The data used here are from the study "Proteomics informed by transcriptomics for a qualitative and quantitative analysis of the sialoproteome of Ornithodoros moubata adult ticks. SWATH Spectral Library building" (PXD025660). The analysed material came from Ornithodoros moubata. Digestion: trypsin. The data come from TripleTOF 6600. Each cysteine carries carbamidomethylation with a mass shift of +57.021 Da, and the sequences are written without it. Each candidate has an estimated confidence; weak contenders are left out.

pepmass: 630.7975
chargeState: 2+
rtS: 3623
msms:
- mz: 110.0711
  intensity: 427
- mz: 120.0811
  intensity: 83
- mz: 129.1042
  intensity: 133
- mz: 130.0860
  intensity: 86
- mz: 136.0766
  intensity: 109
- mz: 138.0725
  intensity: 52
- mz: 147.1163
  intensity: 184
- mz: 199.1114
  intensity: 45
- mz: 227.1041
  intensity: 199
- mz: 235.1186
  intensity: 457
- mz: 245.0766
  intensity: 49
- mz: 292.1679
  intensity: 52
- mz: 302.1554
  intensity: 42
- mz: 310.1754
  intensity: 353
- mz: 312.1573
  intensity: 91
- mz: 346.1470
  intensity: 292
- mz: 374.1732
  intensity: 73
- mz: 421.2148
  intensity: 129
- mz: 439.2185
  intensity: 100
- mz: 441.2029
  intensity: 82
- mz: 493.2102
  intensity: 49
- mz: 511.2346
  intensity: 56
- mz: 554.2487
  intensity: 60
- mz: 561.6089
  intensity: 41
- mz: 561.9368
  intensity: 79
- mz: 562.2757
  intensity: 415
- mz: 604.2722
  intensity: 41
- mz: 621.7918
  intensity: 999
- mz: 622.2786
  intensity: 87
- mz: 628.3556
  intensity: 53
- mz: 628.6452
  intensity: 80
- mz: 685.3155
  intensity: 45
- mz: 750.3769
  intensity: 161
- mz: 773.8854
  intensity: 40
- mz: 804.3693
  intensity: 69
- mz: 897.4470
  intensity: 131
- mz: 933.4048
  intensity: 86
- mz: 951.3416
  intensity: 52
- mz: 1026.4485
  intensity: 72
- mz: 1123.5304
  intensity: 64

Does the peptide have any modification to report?
None to report.

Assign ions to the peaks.
immonium H	110.0711
immonium F	120.0811
y1-H2O	129.1042
y1-NH3	130.0860
immonium Y	136.0766
y1	147.1163
internal-PE-CO	199.1114
internal-PE	227.1041
b2	235.1186
internal-DE	245.0766
y2-H2O	292.1679
y2	310.1754
internal-PVD	312.1573
b3-H2O	346.1470
internal-PEF	374.1732
y3-H2O	421.2148
y3	439.2185
internal-PVDE	441.2029
b4-H2O	493.2102
b4	511.2346
y4	554.2487
y9++	562.2757
internal-PVDEY	604.2722
p-H2O++	621.7918
p-NH3++	622.2786
internal-PEFPVD	685.3155
y6	750.3769
b7-H2O	804.3693
y7	897.4470
b8-H2O	933.4048
y8	1026.4485
y9	1123.5304

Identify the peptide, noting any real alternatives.
HPEFPVDEYK
How sure: almost certain